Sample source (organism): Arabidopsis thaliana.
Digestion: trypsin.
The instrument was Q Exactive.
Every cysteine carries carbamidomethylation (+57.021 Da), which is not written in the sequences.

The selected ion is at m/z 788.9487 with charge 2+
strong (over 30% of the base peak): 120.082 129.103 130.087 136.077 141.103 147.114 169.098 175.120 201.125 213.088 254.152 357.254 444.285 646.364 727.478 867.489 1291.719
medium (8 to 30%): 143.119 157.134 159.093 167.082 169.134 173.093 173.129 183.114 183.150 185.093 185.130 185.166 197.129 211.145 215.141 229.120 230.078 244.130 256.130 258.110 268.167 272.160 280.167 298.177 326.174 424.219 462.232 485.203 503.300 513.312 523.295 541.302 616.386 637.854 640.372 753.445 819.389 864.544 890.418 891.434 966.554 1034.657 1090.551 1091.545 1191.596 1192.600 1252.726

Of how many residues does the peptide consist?
15 amino acid residues.

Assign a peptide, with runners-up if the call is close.
1) ATIPDIVNHLASAVR (confidence 0.99)

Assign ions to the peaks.
| m/z | ion |
|---|---|
| 173.093 | b(2) |
| 175.120 | y(1) |
| 254.152 | internal LAS-H2O |
| 268.167 | b(3)-H2O |
| 272.160 | internal LAS |
| 326.174 | internal IPD |
| 503.300 | y(5) |
| 616.386 | y(6) |
| 637.854 | y(12)-NH3 2+ |
| 646.364 | y(12) 2+ |
| 753.445 | y(7) |
| 867.489 | y(8) |
| 966.554 | y(9) |
| 1291.719 | y(12) |